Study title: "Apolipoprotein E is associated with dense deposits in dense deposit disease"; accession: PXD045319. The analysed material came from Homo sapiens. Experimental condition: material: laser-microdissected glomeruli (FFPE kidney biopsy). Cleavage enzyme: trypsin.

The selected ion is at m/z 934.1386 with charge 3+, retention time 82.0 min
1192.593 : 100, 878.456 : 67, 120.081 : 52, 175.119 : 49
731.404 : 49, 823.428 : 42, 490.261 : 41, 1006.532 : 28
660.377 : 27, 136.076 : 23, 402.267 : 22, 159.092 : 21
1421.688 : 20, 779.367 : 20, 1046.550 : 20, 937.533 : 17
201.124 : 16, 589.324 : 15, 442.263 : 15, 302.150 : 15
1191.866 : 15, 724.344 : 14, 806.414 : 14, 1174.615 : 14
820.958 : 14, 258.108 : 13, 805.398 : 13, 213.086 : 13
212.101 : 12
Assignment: QLGEAGPAVLSIDEDIGEQFAAVSLDR
ID confidence: probable
Mods: none
Formula: C121H194N32O44
Monoisotopic mass: 2799.3927 Da
Precursor error: +0.5 ppm
Explained intensity: 54%
Cleavages seen: 7 of 26
Protein: Laminin subunit alpha-5 (LAMA5, O15230)
Position in protein: 2809-2835
Organism: Homo sapiens
Observed mass: 2799.394 Da
Termini: one end was not made by the enzyme
Order not fixed by the main ion series: Q1-V9, L10-I16, G17-E18, Q19-F20, S24-D26
Peak identities:
y1 175.119
y4 490.261
y5 589.324
y7 731.404
y9 1006.532
y11 1192.593
b9 823.428
b9-NH3 806.414
internal-LS 201.124
internal-EQ 258.108
imm. F 120.081